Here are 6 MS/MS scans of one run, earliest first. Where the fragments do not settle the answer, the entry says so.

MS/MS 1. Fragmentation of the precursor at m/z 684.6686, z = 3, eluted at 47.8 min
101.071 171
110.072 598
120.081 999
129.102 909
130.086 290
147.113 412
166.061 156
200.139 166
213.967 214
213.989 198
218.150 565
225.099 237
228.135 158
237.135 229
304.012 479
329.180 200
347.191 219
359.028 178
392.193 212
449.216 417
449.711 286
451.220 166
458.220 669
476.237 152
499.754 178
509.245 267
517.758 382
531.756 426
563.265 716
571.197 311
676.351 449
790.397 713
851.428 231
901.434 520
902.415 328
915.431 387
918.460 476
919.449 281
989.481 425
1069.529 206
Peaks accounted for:
immonium Q	101.07
immonium H	110.07
immonium F	120.08
y1-H2O	129.10
y1-NH3	130.09
y1	147.11
y2-H2O	200.14
y2	218.15
int. NL	228.14
y3-H2O	329.18
y3	347.19
b7-H2O^2	392.19
b8-H2O^2	449.22
b8-NH3^2	449.71
y8-NH3^2	451.22
b8^2	458.22
y4	476.24
b4-NH3	509.25
b9^2	531.76
y5	563.27
y6	676.35
y7	790.40
y8-NH3	901.43
b8	915.43
y8	918.46
y9	989.48
Proposed peptide: KM(+15.99)LHTSSNFAQNLSEEAK with an M+1 precursor
Estimated probability: 99%
Not ruled out: none

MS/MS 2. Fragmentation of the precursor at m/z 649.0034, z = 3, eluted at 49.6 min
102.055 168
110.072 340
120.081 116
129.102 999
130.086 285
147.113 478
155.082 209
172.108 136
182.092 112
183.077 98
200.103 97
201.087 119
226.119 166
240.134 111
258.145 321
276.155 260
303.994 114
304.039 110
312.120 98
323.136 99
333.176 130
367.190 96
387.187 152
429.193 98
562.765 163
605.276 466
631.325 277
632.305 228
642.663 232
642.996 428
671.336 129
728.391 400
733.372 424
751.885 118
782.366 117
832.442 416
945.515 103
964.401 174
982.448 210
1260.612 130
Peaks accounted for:
immonium E	102.06
y1-H2O	129.10
y1-NH3	130.09
y1	147.11
a2	172.11
b2-H2O	182.09
b2-NH3	183.08
b2	200.10
int. AE	201.09
y2-H2O	258.15
y2	276.16
b3-NH3	312.12
y6^2	367.19
y3-H2O	387.19
y5	605.28
precursor-H2O^3	642.66
precursor-NH3^3	643.00
y6	733.37
y13^2	751.89
b7-NH3	782.37
y7	832.44
y8	945.52
b9-NH3	982.45
Proposed peptide: QAEINKDAEIVKAEEEK with an M+1 precursor
Estimated probability: 99%
Not ruled out: none

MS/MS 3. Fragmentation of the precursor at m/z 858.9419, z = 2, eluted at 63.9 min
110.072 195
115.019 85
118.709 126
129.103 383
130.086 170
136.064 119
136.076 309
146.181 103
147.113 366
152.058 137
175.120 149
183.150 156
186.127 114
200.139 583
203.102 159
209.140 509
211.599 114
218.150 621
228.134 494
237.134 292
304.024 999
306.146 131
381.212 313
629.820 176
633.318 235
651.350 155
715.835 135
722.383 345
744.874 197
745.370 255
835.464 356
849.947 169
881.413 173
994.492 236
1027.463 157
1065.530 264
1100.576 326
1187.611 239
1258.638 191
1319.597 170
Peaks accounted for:
immonium H	110.07
y1-H2O	129.10
y1-NH3	130.09
immonium Y	136.08
y1	147.11
a2	200.14
y2	218.15
b2	228.13
int. AAY	306.15
y3	381.21
y12^2	629.82
y6	651.35
y7	722.38
y14^2	744.87
y14^2 iso1	745.37
y8	835.46
b8	881.41
b9	994.49
b10	1065.53
y10	1100.58
y11	1187.61
y12	1258.64
Proposed peptide: NLTEASHQLAQAAYAK with an M+1 precursor
Estimated probability: 99%
Not ruled out: none

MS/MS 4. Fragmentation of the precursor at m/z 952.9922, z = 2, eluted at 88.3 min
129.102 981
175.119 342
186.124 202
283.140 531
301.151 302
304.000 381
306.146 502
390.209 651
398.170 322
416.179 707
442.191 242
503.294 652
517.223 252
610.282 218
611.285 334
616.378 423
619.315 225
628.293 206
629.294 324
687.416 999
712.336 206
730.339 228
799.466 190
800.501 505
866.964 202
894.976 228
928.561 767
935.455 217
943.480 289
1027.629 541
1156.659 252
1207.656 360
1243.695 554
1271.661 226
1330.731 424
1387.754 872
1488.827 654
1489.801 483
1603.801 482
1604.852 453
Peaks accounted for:
y1	175.12
int. GK	186.12
b3-H2O	283.14
b3	301.15
y3	390.21
b4-H2O	398.17
b4	416.18
y4	503.29
b5	517.22
y5	616.38
y6	687.42
y7	800.50
y17^2	894.98
y8	928.56
precursor-H2O^2	943.48
y9	1027.63
y10	1156.66
y11	1243.70
y12	1330.73
y13	1387.75
Proposed peptide: DGKDTGSSEVQIALLSQR with an M+1 precursor
Estimated probability: 99%
Not ruled out: none

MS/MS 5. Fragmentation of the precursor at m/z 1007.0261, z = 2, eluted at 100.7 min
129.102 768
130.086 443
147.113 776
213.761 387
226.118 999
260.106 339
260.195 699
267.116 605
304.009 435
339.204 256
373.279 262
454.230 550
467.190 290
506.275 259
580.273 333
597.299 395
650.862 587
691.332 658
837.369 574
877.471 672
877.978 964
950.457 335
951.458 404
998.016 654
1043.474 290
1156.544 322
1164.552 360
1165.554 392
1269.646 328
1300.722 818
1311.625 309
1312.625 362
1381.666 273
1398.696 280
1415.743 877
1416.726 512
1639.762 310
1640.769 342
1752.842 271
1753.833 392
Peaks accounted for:
y1-H2O	129.10
y1-NH3	130.09
y1	147.11
int. PQ	226.12
y2	260.20
int. PQL	339.20
y3	373.28
int. PQLN(+0.98)	454.23
b5-NH3	467.19
b6-NH3	580.27
b6	597.30
y11^2	650.86
y15^2	877.47
y15^2 iso1	877.98
precursor-NH3^2	998.02
y11	1300.72
y12	1415.74
b15	1639.76
b15 iso1	1640.77
b16	1752.84
b16 iso1	1753.83
Proposed peptide: GSNPQLN(+0.98)NLRDSVNELLK with an M+1 precursor
Estimated probability: 75%
Not ruled out: something unlisted [25%]

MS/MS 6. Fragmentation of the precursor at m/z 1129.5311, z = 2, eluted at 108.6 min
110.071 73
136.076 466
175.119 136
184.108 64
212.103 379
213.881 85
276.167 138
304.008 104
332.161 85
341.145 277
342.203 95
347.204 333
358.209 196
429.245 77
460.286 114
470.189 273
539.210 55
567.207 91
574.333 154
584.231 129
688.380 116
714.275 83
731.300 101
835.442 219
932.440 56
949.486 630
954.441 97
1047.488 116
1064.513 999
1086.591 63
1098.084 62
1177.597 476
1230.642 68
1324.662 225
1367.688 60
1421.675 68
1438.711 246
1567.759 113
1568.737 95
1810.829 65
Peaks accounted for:
immonium Y	136.08
y1	175.12
int. PN-CO	184.11
int. PN	212.10
y2	276.17
b3-H2O	332.16
int. PNE	341.15
y3	347.20
y4	460.29
int. PNEE	470.19
y5	574.33
int. PNEEN	584.23
y6	688.38
int. PNEENF	731.30
y7	835.44
y8	949.49
y16^2	954.44
y9-NH3	1047.49
y9	1064.51
y10	1177.60
y11	1324.66
y12-NH3	1421.68
y12	1438.71
y13	1567.76
y15	1810.83
Proposed peptide: VSYPNEENFLN(+0.98)NFNNIATR with an M+1 precursor
Estimated probability: 90%
Not ruled out: none

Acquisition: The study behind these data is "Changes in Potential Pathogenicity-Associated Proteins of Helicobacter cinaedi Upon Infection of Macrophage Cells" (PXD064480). The sample analysed here came from Helicobacter cinaedi CCUG 18818 = ATCC BAA-847. Experimental condition: strain: ATCC BAA-847. Protein digestion was performed with trypsin. What were the spectra measured on? Q Exactive HF.